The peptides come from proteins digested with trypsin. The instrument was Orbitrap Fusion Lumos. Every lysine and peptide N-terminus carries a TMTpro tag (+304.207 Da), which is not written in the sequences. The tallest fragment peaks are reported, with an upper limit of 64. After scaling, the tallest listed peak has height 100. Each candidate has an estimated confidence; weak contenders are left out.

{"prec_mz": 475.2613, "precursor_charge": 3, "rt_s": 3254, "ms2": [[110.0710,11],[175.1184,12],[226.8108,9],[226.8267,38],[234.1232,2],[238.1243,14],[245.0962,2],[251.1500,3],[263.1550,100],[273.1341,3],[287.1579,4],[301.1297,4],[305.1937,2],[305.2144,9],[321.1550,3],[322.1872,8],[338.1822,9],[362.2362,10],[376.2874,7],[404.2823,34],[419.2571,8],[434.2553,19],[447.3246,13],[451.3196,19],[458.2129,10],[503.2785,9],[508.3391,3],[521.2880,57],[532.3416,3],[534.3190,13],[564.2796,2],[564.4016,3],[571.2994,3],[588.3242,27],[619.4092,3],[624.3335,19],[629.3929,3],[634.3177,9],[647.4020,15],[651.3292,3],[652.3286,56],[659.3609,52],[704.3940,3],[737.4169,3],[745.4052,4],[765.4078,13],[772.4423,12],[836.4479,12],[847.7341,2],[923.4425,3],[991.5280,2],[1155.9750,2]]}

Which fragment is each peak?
[(175.1184, "y1"), (338.1822, "y2"), (238.1243, "y3++"), (588.3242, "y4"), (659.3609, "y5"), (772.4423, "y6"), (434.2553, "b1"), (521.2880, "b2"), (652.3286, "b3"), (765.4078, "b4"), (836.4479, "b5"), (321.1550, "y2-NH3"), (458.2129, "y3-NH3"), (571.2994, "y4-NH3"), (503.2785, "b2-H2O"), (634.3177, "b3-H2O"), (624.3335, "a3"), (737.4169, "a4"), (251.1500, "IH internal"), (273.1341, "HY-CO internal"), (301.1297, "HY internal"), (322.1872, "AIH internal"), (110.0710, "Imm-H"), (305.2144, "intact tag")]

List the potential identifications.
* ESMIAIHYR (very high, 99%)